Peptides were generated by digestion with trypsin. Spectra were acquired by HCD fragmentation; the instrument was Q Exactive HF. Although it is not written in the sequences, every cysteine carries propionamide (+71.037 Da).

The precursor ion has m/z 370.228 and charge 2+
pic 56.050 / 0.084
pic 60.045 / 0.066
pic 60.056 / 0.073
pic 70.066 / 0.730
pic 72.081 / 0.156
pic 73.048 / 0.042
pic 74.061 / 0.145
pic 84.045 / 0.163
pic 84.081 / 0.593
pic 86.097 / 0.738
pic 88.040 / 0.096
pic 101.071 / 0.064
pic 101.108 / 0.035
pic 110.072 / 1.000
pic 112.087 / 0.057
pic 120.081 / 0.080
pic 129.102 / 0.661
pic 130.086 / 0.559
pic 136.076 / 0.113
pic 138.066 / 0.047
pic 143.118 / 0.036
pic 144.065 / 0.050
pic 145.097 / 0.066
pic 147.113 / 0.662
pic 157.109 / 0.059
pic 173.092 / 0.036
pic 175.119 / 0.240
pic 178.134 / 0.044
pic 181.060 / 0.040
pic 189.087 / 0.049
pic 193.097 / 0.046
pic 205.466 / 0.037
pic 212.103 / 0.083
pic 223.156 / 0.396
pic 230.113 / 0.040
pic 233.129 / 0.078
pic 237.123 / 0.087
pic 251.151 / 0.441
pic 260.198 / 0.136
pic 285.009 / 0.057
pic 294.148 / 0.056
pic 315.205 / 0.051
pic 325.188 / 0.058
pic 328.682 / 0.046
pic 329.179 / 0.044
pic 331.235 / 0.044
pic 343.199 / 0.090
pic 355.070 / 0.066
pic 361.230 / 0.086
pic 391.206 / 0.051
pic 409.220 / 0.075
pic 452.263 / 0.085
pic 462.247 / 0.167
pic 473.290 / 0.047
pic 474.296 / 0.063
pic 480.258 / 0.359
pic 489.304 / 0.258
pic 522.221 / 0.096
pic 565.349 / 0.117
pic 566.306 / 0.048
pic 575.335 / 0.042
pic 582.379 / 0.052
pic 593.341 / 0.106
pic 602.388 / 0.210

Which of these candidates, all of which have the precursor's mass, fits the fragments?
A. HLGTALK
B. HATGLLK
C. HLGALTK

Option A. Compare the matched b and y ions: 9 for A, 5 for B and 5 for C.

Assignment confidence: 0.95
Ion assignments: 74.061 = immonium T, 84.081 = immonium K-NH3, 86.097 = immonium L/I, 101.108 = immonium K, 110.072 = immonium H, 129.102 = y1-H2O, 130.086 = y1-NH3, 145.097 = int(TA-CO), 147.113 = y1, 173.092 = int(TA), 212.103 = int(GTA-H2O), 223.156 = a2, 230.113 = int(GTA), 251.151 = b2, 260.198 = y2, 331.235 = y3, 343.199 = int(LGTA), 391.206 = b4-H2O, 409.220 = b4, 452.263 = a5, 462.247 = b5-H2O, 480.258 = b5, 489.304 = y5, 565.349 = a6, 575.335 = b6-H2O, 593.341 = b6, 602.388 = y6